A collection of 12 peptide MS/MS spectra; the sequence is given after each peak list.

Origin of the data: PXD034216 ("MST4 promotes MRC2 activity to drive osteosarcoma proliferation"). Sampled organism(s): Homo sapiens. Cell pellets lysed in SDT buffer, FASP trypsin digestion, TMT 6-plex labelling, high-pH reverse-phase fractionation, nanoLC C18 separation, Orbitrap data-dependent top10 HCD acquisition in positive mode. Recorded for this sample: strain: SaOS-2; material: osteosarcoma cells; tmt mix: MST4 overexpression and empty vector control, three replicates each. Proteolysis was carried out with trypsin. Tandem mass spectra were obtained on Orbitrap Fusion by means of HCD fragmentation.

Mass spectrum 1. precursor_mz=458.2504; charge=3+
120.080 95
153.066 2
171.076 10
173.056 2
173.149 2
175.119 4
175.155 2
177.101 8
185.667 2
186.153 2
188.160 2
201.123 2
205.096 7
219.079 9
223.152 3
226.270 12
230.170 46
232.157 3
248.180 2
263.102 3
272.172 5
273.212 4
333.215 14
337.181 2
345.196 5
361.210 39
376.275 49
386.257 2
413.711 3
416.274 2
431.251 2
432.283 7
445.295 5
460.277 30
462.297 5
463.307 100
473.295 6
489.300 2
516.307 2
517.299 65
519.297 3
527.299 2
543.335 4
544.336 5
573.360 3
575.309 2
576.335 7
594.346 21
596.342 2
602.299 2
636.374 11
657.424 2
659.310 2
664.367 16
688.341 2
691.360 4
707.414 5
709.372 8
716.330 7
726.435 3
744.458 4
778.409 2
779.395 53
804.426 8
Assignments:
376.275  y1 +K[+229.1629]
463.307  y2 +S
232.157  y2(2+)
594.346  y3 +M
709.372  y4 +D
361.210  b1 +[+229.1629]-M
460.277  b2 +V
517.299  b3 +G
664.367  b4 +F
779.395  b5 +D
445.295  y2-H2O
223.152  y2-H2O(2+)
576.335  y3-H2O
691.360  y4-H2O
333.215  a1
432.283  a2
489.300  a3
636.374  a4
177.101  int(GF-CO)
205.096  int(GF)
219.079  int(MS)
263.102  int(FD)
120.080  imm F
230.170  whole tag
Sequence: [+229.1629]-MVGFDMSK[+229.1629] (firm)
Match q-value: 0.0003
Protein: Sterol carrier protein 2 (SCP2, P22307)
Species: Homo sapiens
Order taken from the database: none

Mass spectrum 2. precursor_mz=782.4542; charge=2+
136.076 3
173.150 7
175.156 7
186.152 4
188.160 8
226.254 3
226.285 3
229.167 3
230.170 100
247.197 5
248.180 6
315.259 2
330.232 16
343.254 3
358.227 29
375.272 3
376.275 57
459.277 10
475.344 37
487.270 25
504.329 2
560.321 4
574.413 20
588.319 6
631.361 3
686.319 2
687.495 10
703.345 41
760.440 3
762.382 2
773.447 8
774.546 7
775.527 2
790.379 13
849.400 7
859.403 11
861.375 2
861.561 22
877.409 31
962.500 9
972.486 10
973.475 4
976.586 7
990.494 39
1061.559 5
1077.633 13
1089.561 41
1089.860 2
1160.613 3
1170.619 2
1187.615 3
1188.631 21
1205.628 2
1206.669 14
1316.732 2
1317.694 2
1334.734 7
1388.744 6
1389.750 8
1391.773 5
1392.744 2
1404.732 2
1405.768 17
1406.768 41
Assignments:
376.275  y1 +K[+229.1629]
475.344  y2 +V
574.413  y3 +V
687.495  y4 +L
861.561  y6 +SS
976.586  y7 +D
1077.633  y8 +T
1206.669  y9 +E
358.227  b1 +[+229.1629]-Q
487.270  b2 +E
588.319  b3 +T
703.345  b4 +D
790.379  b5 +S
877.409  b6 +S
990.494  b7 +L
1089.561  b8 +V
1188.631  b9 +V
686.319  b4-NH3
859.403  b6-H2O
972.486  b7-H2O
973.475  b7-NH3
1170.619  b9-H2O
330.232  a1
459.277  a2
560.321  a3
762.382  a5
962.500  a7
1061.559  a8
773.447  parent-H2O(2+)
230.170  whole tag
Sequence: [+229.1629]-QETDSSLVVK[+229.1629] (firm)
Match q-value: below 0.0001
Protein: Box C/D snoRNA protein 1 (ZNHIT6, Q9NWK9)
Species: Homo sapiens
Order taken from the database: none

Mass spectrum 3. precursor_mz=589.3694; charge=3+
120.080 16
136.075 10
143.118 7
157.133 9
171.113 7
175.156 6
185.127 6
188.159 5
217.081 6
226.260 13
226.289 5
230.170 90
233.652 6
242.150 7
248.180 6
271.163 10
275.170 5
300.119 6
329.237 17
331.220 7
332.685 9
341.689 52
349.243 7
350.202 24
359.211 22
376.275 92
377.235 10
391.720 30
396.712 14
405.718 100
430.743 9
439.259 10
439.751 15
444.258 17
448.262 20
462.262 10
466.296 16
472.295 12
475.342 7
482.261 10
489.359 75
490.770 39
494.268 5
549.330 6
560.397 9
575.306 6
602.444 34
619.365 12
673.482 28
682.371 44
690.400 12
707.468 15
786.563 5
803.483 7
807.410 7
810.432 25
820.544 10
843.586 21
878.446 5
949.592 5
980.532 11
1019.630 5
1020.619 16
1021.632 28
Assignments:
376.275  y1 +K[+229.1629]
489.359  y2 +L
602.444  y3 +L
673.482  y4 +A
786.563  y5 +L
843.586  y6 +G
329.237  b1 +[+229.1629]-V
466.296  b2 +H
233.652  b2(2+)
682.371  b4 +TD
341.689  b4(2+)
810.432  b5 +Q
405.718  b5(2+)
462.262  b6(2+) +I
980.532  b7 +G
490.770  b7(2+)
549.330  b3-H2O
275.170  b3-H2O(2+)
332.685  b4-H2O(2+)
396.712  b5-H2O(2+)
482.261  b7-NH3(2+)
143.118  int(IG-CO)
157.133  int(LA-CO)
171.113  int(IG)
185.127  int(LA)
217.081  int(TD)
242.150  int(QI)
230.170  whole tag
Sequence: [+229.1629]-VHTDQIGLALLK[+229.1629] (firm)
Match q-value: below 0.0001
Protein: Pseudouridylate synthase PUS7L (PUS7L, Q9H0K6)
Species: Homo sapiens
Order taken from the database: T3-D4

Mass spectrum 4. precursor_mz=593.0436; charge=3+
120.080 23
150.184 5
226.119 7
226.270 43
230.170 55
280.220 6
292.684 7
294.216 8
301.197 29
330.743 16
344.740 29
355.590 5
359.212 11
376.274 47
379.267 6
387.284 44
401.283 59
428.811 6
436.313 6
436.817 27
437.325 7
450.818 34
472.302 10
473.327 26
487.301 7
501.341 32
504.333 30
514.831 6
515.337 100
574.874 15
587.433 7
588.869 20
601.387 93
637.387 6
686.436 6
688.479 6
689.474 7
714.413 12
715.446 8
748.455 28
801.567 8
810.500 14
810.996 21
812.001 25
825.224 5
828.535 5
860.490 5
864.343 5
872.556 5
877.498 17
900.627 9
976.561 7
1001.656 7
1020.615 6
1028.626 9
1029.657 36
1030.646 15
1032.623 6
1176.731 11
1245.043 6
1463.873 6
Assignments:
376.274  y1 +K[+229.1629]
504.333  y2 +Q
601.387  y3 +P
301.197  y3(2+)
748.455  y4 +F
877.498  y5 +E
976.561  y6 +V
587.433  b1 +[+229.1629]-K[+229.1629]
294.216  b1(2+)
688.479  b2 +T
344.740  b2(2+)
801.567  b3 +L
401.283  b3(2+)
900.627  b4 +V
450.818  b4(2+)
1029.657  b5 +E
515.337  b5(2+)
1176.731  b6 +F
588.869  b6(2+)
637.387  b7(2+) +P
487.301  y2-NH3
292.684  y3-NH3(2+)
226.119  int(PQ)
120.080  imm F
230.170  whole tag
Sequence: [+229.1629]-K[+229.1629]TLVEFPQK[+229.1629] (firm)
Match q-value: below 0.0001
Protein: Isoform 2 of NADH dehydrogenase [ubiquinone] flavoprotein 3, mitochondrial (NDUFV3, P56181-2)
Species: Homo sapiens
Order taken from the database: none

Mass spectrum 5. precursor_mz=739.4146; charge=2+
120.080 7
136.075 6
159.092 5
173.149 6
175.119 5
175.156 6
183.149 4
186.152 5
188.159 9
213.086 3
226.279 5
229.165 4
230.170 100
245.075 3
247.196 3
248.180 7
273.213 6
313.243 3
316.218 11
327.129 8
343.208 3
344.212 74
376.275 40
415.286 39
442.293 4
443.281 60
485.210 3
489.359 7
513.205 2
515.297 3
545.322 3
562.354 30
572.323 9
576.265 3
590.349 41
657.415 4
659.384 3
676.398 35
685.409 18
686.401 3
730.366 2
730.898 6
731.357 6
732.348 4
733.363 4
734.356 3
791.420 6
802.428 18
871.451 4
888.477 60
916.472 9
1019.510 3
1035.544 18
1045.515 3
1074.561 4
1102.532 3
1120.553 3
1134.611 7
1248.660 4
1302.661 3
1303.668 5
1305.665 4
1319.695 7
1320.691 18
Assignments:
376.275  y1 +K[+229.1629]
562.354  y2 +W
676.398  y3 +N
791.420  y4 +D
888.477  y5 +P
1035.544  y6 +F
1134.611  y7 +V
344.212  b1 +[+229.1629]-N
443.281  b2 +V
590.349  b3 +F
802.428  b5 +PD
916.472  b6 +N
545.322  y2-NH3
871.451  y5-NH3
316.218  a1
415.286  a2
730.898  parent-NH3(2+)
213.086  int(PD)
327.129  int(PDN)
513.205  int(PDNW)
120.080  imm F
159.092  imm W
230.170  whole tag
Sequence: [+229.1629]-NVFPDNWK[+229.1629] (firm)
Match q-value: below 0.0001
Protein: Serine/threonine-protein kinase 3 (STK3, Q13188)
Species: Homo sapiens
Order taken from the database: none

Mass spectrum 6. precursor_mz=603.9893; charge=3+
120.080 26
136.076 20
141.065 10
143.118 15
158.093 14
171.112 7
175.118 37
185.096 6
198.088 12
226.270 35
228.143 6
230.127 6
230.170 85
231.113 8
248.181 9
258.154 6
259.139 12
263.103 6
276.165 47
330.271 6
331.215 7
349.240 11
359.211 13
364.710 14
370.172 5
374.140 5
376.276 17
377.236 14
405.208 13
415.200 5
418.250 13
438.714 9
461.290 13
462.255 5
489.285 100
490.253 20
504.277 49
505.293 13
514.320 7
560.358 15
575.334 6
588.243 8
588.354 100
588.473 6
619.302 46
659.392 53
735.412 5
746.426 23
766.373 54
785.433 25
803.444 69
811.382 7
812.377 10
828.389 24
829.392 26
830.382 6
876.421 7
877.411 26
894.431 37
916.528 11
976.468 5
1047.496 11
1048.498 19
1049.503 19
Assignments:
175.118  y1 +R
276.165  y2 +T
405.208  y3 +E
504.277  y4 +V
619.302  y5 +D
766.373  y6 +F
894.431  y7 +Q
331.215  b1 +[+229.1629]-T
418.250  b2 +S
489.285  b3 +A
588.354  b4 +V
659.392  b5 +A
746.426  b6 +S
803.444  b7 +G
916.528  b8 +L
158.093  y1-NH3
258.154  y2-H2O
259.139  y2-NH3
876.421  y7-H2O
877.411  y7-NH3
438.714  y7-H2O(2+)
1047.496  y9-NH3
785.433  b7-H2O
461.290  a3
560.358  a4
143.118  int(AV-CO)
171.112  int(AV)
263.103  int(FD)
120.080  imm F
230.170  whole tag
Sequence: [+229.1629]-TSAVASGLQFDVETR (firm)
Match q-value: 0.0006
Protein: WD repeat and FYVE domain-containing protein 2 (WDFY2, Q96P53)
Species: Homo sapiens
Order taken from the database: none

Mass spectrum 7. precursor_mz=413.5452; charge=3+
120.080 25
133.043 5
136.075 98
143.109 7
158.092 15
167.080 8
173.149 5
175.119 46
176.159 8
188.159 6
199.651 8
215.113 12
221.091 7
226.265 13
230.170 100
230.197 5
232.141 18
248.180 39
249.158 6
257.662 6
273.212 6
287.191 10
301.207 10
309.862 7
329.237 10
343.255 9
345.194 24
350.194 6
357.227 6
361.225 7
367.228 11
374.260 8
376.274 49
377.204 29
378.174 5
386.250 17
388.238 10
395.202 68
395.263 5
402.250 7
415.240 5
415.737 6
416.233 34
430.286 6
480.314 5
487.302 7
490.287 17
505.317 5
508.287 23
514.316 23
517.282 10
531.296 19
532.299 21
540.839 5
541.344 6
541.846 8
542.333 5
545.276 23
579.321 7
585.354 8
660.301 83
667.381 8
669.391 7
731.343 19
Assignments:
175.119  y1 +R
232.141  y2 +G
395.202  y3 +Y
508.287  y4 +I
579.321  y5 +A
345.194  b1 +[+229.1629]-D
416.233  b2 +A
545.276  b3 +E
660.301  b4 +D
731.343  b5 +A
158.092  y1-NH3
215.113  y2-NH3
378.174  y3-NH3
388.238  a2
517.282  a3
221.091  int(YG)
136.075  imm Y
230.170  whole tag
Sequence: [+229.1629]-DAEDAIYGR (firm)
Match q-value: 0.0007
Protein: Serine/arginine-rich splicing factor 9 (SRSF9, Q13242)
Species: Homo sapiens
Order taken from the database: none

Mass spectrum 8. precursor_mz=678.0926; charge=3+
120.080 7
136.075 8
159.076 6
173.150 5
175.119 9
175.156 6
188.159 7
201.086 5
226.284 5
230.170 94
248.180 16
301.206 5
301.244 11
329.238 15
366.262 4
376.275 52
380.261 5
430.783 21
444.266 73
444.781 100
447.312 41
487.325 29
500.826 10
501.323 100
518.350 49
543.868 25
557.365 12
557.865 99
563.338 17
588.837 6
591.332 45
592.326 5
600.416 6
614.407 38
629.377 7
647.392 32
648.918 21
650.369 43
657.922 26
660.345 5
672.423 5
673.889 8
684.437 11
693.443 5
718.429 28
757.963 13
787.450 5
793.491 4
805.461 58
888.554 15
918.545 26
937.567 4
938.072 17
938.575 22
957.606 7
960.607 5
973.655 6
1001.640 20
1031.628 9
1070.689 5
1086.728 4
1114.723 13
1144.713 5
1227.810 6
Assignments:
376.275  y1 +K[+229.1629]
447.312  y2 +A
518.350  y3 +A
647.392  y4 +E
718.429  y5 +A
805.461  y6 +S
918.545  y7 +L
1031.628  y8 +L
1144.713  y9 +L
301.206  b1 +[+229.1629]-A
380.261  b3(2+) +K[+229.1629]T
888.554  b4 +E
444.781  b4(2+)
1001.640  b5 +L
501.323  b5(2+)
1114.723  b6 +L
557.865  b6(2+)
1227.810  b7 +L
614.407  b7(2+)
657.922  b8(2+) +S
693.443  b9(2+) +A
757.963  b10(2+) +E
629.377  y4-H2O
787.450  y6-H2O
648.918  b8-H2O(2+)
684.437  b9-H2O(2+)
1086.728  a6
672.423  parent-NH3(3+)
159.076  int(SA)
201.086  int(AE)
230.170  whole tag
Sequence: [+229.1629]-AK[+229.1629]TELLLSAEAAK[+229.1629] (firm)
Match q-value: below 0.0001
Protein: Early endosome antigen 1 (EEA1, Q15075)
Species: Homo sapiens
Order taken from the database: K2-T3

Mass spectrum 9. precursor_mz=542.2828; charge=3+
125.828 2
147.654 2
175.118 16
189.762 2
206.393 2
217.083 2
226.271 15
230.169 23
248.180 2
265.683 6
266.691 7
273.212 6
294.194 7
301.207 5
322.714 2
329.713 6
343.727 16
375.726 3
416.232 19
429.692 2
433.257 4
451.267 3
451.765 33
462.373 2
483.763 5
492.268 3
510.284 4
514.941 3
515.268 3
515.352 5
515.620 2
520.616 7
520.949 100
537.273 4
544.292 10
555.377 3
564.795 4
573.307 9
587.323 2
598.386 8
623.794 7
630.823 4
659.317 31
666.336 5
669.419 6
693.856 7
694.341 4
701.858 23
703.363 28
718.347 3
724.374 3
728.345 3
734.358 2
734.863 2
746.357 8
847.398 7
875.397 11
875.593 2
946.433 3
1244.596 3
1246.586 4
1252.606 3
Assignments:
175.118  y1 +R
266.691  y2(2+) +K[+229.1629]
375.726  y4(2+) +AM[+15.9949]
483.763  y6(2+) +SE
301.207  b1 +[+229.1629]-A
416.232  b2 +D
544.292  b3 +Q
659.317  b4 +D
746.357  b5 +S
875.397  b6 +E
946.433  b7 +A
515.352  y2-NH3
343.727  y4-CH4SO(2+)
451.765  y6-CH4SO(2+)
728.345  b5-H2O
273.212  a1
847.398  a6
520.949  parent-CH4SO(3+)
230.169  whole tag
Sequence: [+229.1629]-ADQDSEAM[+15.9949]K[+229.1629]R (firm)
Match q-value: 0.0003
Protein: Talin-1 (TLN1, Q9Y490)
Species: Homo sapiens
Order taken from the database: none

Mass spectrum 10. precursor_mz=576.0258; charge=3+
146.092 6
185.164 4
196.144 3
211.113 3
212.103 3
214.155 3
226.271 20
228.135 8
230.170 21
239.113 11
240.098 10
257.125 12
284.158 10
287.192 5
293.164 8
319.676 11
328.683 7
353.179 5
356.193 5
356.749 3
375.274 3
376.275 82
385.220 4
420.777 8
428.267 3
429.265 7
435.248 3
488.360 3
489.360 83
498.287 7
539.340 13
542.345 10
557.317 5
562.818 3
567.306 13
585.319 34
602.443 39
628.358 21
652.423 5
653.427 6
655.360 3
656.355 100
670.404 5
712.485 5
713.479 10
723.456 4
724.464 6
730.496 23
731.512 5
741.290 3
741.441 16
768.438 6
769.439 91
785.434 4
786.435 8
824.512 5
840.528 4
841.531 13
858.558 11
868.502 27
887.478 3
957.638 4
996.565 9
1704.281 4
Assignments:
376.275  y1 +K[+229.1629]
489.360  y2 +I
602.443  y3 +L
730.496  y4 +Q
858.558  y5 +Q
957.638  y6 +V
287.192  b1 +[+229.1629]-G
498.287  b3 +PN
585.319  b4 +S
656.355  b5 +A
769.439  b6 +L
868.502  b7 +V
996.565  b8 +Q
713.479  y4-NH3
841.531  y5-NH3
567.306  b4-H2O
628.358  a5
741.441  a6
212.103  int(PN)
228.135  int(VQ)
257.125  int(QQ)
356.193  int(VQQ)
230.170  whole tag
Sequence: [+229.1629]-GPNSALVQQLIK[+229.1629] (firm)
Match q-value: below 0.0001
Protein: Serine/threonine-protein phosphatase 6 regulatory subunit 3 (PPP6R3, Q5H9R7)
Species: Homo sapiens
Order taken from the database: P2-N3

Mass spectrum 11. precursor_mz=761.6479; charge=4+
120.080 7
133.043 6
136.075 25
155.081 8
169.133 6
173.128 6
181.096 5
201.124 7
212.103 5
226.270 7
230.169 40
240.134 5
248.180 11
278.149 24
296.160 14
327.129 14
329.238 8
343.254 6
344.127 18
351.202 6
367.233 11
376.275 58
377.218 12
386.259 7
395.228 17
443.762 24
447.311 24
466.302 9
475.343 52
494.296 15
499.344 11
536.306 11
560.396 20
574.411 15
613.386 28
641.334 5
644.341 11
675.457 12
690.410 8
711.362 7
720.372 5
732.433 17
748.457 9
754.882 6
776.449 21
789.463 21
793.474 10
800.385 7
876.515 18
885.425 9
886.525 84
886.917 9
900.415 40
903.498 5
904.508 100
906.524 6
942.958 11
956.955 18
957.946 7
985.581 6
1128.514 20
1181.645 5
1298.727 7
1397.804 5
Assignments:
376.275  y1 +K[+229.1629]
475.343  y2 +V
574.411  y3 +V
675.457  y4 +T
644.341  b4
900.415  b15(2+)
956.955  b16(2+) +I
1128.514  b19(2+) +PMD
386.259  y5-NH3(2+)
344.127  int(PMD)
230.169  whole tag
Sequence: [+229.1629]-EIGDGEEGSGQRPEEIPMDLTVVK[+229.1629] (good)
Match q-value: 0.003
Protein: Box C/D snoRNA protein 1 (ZNHIT6, Q9NWK9)
Species: Homo sapiens
Order taken from the database: E1-D4, G5-E15, P17-D19

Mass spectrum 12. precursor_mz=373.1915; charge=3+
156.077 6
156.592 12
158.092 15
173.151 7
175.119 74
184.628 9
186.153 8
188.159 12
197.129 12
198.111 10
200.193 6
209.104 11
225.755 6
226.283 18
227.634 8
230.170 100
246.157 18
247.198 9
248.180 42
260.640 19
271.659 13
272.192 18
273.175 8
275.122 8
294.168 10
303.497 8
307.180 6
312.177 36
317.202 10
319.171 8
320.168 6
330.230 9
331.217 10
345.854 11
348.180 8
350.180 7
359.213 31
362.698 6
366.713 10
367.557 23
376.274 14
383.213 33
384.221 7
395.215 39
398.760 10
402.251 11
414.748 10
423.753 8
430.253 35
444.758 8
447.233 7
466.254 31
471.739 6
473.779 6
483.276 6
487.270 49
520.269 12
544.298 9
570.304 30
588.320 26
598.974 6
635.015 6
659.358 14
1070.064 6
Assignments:
175.119  y1 +R
312.177  y2 +H
156.592  y2(2+)
359.213  b1 +[+229.1629]-E
430.253  b2 +A
487.270  b3 +G
588.320  b4 +T
659.358  b5 +A
158.092  y1-NH3
294.168  y2-H2O
395.215  y3-CH4SO
466.254  y4-CH4SO
570.304  b4-H2O
331.217  a1
402.251  a2
230.170  whole tag
Sequence: [+229.1629]-EAGTAM[+15.9949]HR (firm)
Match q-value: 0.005
Protein: BBSome complex member BBS1 (BBS1, Q8NFJ9)
Species: Homo sapiens
Order taken from the database: none